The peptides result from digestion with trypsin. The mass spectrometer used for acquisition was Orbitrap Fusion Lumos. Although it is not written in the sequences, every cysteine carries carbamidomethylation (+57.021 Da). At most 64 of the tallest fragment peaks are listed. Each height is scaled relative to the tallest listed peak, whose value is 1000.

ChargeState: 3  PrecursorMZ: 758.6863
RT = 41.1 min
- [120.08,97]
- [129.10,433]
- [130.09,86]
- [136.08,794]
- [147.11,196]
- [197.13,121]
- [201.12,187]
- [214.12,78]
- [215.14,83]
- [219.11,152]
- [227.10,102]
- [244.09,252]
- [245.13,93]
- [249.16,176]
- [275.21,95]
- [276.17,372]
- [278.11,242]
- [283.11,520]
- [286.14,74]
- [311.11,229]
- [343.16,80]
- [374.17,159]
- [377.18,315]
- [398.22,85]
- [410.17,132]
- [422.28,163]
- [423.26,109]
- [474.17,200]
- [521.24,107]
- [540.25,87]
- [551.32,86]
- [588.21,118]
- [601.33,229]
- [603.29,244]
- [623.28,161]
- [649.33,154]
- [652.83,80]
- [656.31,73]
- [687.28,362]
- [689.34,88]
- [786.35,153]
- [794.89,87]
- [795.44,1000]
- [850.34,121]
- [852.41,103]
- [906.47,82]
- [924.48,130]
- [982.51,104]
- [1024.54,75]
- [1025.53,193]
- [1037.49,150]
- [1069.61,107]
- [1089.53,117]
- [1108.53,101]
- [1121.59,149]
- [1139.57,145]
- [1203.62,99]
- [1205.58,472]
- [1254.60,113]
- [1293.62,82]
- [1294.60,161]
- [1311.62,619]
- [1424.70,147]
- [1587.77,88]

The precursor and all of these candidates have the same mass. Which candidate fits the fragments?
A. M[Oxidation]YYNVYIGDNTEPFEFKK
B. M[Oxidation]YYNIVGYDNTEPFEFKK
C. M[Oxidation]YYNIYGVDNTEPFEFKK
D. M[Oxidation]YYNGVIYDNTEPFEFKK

A: M[Oxidation]YYNVYIGDNTEPFEFKK. The counts of b and y ions that match are 19 for A, 14 for B, 14 for C and 14 for D.

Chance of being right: 0.99
Annotation:
120.08 → F immonium
129.10 → y1-H2O
130.09 → y1-NH3
136.08 → Y immonium
147.11 → y1
214.12 → int(NV)
227.10 → int(EP)
245.13 → int(PF)
275.21 → y2
278.11 → int(YN)
283.11 → a2
286.14 → int(IGD)
311.11 → b2
374.17 → int(EPF)
377.18 → int(YNV)
398.22 → y6++
410.17 → b3-CH4SO
422.28 → y3
474.17 → b3
521.24 → int(PFEF)
540.25 → int(YYNV)
551.32 → y4
588.21 → b4
623.28 → b5-CH4SO
649.33 → int(PFEFK)
656.31 → y11++
687.28 → b5
786.35 → b6-CH4SO
795.44 → y6
850.34 → b6
906.47 → y7-H2O
924.48 → y7
1025.53 → y8
1139.57 → y9
1254.60 → y10
1293.62 → y11-H2O
1294.60 → y11-NH3
1311.62 → y11
1424.70 → y12
1587.77 → y13